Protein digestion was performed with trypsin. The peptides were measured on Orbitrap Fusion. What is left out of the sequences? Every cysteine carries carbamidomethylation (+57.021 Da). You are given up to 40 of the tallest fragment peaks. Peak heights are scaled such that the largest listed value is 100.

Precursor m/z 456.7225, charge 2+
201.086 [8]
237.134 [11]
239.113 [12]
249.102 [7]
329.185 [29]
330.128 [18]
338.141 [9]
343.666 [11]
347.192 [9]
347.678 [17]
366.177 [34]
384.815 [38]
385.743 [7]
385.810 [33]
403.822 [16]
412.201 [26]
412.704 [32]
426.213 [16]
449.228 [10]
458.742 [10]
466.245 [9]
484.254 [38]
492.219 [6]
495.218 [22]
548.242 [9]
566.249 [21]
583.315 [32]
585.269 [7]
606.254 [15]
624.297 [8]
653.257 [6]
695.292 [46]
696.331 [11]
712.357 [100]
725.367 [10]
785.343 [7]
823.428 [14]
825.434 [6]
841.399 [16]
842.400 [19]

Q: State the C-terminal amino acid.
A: Lysine (K).

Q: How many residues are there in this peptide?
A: Residues: 8.

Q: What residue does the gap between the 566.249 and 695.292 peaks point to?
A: For a gap of 129.043, the match is glutamate (E), with residue mass 129.043.

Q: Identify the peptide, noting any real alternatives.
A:
- AEEVHEAK | very strong

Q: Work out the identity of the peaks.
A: 201.086 b2; 237.134 int VH; 329.185 y3-H2O; 330.128 b3; 338.141 int HEA; 347.192 y3; 347.678 y6-H2O^2; 366.177 int EVH; 412.201 y7-H2O^2; 466.245 y4-H2O; 484.254 y4; 495.218 int EEVH; 548.242 b5-H2O; 566.249 b5; 583.315 y5; 695.292 b6; 712.357 y6; 841.399 y7